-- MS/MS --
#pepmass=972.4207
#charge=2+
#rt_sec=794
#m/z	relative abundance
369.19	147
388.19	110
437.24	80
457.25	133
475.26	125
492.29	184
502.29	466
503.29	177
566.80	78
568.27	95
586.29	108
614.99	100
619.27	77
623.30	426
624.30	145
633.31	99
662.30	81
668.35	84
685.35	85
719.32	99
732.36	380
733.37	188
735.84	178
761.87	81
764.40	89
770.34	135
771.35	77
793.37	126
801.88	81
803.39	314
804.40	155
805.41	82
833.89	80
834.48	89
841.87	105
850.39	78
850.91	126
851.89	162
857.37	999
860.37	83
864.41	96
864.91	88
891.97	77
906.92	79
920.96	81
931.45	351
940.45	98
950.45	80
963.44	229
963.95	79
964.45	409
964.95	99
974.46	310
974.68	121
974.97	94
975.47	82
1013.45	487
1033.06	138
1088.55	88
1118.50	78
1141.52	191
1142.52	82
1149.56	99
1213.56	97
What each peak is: y(3) (437.24) | b(4)-H2O (457.25) | b(4) (475.26) | b(5)-NH3 (586.29) | y(5) (623.30) | y(5) isotope (624.30) | b(6) (732.36) | b(6) isotope (733.37) | y(6) (770.34) | y(6) isotope (771.35) | b(7) (803.39) | b(7) isotope (804.40) | y(15)(2+) (850.39) | y(7) (857.37) | y(16)-H2O(2+) (906.92) | b(8) (931.45) | prec-H2O(2+) (963.44) | y(9) (1013.45) | y(10) (1141.52) | y(10) isotope (1142.52)
Top hit: IMTEQEAQGVSM(+15.99)GEMMR - firm, 98%
Monoisotopic mass: 1942.8257 Da; Share of listed intensity explained: 47%; Bonds covered: 9 of 16; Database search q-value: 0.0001; Species: Saccharomyces cerevisiae; Neutral mass: 1942.827 Da

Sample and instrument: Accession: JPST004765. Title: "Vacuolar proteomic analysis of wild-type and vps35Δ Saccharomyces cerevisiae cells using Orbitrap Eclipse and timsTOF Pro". The sample was sourced from Saccharomyces cerevisiae. Label-free proteomics of vacuoles isolated from wild-type and vps35Δ (retromer-deficient) Saccharomyces cerevisiae BY4741 cells harvested at stationary phase. The aim is to identify retromer cargoes that accumulate on vacuoles when retromer fails and that promote vacuolar membrane curvature linked to lipid droplet degradation. Experimental condition: strain: BY4741; material: isolated vacuoles; genotype: vps35 deletion; time: stationary phase. The protease used was trypsin. Fragments were measured at unit resolution, so match them within 0.5 m/z.